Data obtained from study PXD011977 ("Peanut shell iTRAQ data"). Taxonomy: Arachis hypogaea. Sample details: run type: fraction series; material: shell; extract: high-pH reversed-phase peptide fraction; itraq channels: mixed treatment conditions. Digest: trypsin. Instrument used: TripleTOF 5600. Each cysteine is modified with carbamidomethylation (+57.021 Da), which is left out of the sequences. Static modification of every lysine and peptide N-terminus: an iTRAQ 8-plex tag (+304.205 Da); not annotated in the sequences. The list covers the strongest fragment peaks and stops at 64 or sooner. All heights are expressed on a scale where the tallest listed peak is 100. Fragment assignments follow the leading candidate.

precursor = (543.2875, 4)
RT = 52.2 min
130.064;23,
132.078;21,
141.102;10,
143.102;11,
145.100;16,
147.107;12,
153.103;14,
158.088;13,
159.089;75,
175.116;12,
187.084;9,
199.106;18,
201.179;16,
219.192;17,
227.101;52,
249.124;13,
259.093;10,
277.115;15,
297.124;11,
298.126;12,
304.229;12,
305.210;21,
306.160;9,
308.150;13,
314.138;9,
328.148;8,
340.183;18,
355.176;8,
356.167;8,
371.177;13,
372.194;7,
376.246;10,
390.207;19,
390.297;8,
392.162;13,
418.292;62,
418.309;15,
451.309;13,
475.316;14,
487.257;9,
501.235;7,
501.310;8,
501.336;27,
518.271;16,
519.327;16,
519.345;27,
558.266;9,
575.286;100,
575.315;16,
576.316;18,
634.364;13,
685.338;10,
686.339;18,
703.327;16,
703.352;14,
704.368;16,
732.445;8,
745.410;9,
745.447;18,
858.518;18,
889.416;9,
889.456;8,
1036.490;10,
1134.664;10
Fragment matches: W immonium (159.089); y_1 (175.116); whole tag (305.210); TPE internal (328.148); PEL internal (340.183); y_3-H2O (372.194); y_3 (390.207); a_1 (390.297); b_1 (418.292); y_4-NH3 (501.235); b_2-H2O (501.336); y_4 (518.271); b_2 (519.345); y_5-NH3 (558.266); y_5 (575.286); y_6-H2O (685.338); y_6 (703.352); b_4 (745.447); b_5 (858.518); y_7 (889.416); y_8 (1036.490)
Potential peptides:
- LTPELFEFWQGQQSR, 0.99
Mods: only the fixed ones
Theoretical neutral mass: 2169.1162 Da
Mass error: +2.2 ppm
Explained intensity: 45%
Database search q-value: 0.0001
Protein: NAD(P)H-hydrate epimerase (Ahy_A08g038486, A0A445BTK6)
Residues: 488-502
Taxon: Arachis hypogaea
Observed mass: 2169.121 Da
Stretches of unproven order: P3-E4, F6-E7, Q13-S14